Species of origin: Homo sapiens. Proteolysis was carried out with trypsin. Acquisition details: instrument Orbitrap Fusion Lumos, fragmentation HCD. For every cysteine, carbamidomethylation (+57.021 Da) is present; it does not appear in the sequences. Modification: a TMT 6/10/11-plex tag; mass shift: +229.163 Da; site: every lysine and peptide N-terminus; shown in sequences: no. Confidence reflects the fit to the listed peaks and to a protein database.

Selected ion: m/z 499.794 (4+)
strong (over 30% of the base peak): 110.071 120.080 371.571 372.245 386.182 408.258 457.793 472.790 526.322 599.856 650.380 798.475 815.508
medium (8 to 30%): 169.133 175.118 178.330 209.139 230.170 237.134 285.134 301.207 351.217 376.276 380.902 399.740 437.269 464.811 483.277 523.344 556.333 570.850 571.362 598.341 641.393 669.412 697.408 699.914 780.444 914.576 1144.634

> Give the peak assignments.
immonium H 110.07
immonium F 120.08
y1+ 175.12
int. HV-CO 209.14
cleaved tag 230.17
int. HV 237.13
int. FH 285.13
b1+ 301.21
y6+++ 351.22
b2+ 372.25
int. TFH 386.18
y4++ 408.26
y5++ 457.79
b3-H2O+ 483.28
y6++ 526.32
b4+ 598.34
y7++ 599.86
int. PWK 641.39
y8++ 650.38
a5+ 669.41
b5+ 697.41
y9++ 699.91
b6-H2O+ 780.44
y4+ 815.51
y5+ 914.58

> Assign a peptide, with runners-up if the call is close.
#1 AAEPVTFHVPWKR 0.98

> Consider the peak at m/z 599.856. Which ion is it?
Identity of m/z 599.856: y7++ - the last 7 residues (FHVPWKR), charge 2+.